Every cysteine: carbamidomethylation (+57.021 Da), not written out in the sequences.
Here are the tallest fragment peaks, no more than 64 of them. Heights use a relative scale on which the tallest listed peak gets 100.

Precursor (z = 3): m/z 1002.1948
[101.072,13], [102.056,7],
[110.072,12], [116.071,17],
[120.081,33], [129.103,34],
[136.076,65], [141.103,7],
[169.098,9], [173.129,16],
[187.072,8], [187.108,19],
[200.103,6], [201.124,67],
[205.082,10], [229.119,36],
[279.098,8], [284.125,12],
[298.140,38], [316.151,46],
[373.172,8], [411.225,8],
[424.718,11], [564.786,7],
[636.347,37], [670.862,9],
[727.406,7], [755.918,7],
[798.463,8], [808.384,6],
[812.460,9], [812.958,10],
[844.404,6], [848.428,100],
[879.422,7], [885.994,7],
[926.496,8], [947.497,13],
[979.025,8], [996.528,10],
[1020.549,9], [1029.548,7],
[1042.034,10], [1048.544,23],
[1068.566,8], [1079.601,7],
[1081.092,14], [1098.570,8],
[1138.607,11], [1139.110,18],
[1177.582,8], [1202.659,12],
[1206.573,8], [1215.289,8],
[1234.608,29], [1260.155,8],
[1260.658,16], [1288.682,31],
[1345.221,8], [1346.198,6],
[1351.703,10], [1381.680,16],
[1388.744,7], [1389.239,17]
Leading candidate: DISIGDKDAGRIVIGLFGETVPDTVRNF
Reliability: very high
Calculated mass: 3003.5665 Da
Intensity explained: 67%
Bonds covered: 17 of 27
Measured neutral mass: 3003.563 Da
Termini: one end was not made by the enzyme
Matched peaks:
848.428  y7
201.124  a2
316.151  b3
298.140  b3-H2O
636.347  y5
229.119  b2
120.081  Imm-F
1288.682  y24++
1234.608  y11
1048.544  y9
1139.110  y21++ M+1
1389.239  y26++ M+1
1381.680  y12
1081.092  y20++
947.497  y8
1202.659  y22++
1138.607  y21++
424.718  y7++
996.528  p-NH3+++
812.958  b16++ M+1
670.862  b13++
812.460  b16++
1020.549  b20-H2O++
187.072  DA internal
411.225  b4-H2O
373.172  SIGD internal
1345.221  y25++
979.025  b19++
1177.582  y10
755.918  b15++
1388.744  y26++
885.994  b17++
564.786  b11++
102.056  Imm-E
1029.548  b20++
727.406  b14++
844.404  b8

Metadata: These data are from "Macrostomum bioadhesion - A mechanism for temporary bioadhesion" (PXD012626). Sample from Macrostomum lignano. The sample: strain: DV1; material: tail tissue; extract: deglycosylated. Protein digestion was performed with Lys-N. Fragmentation: HCD; instrument: Q Exactive.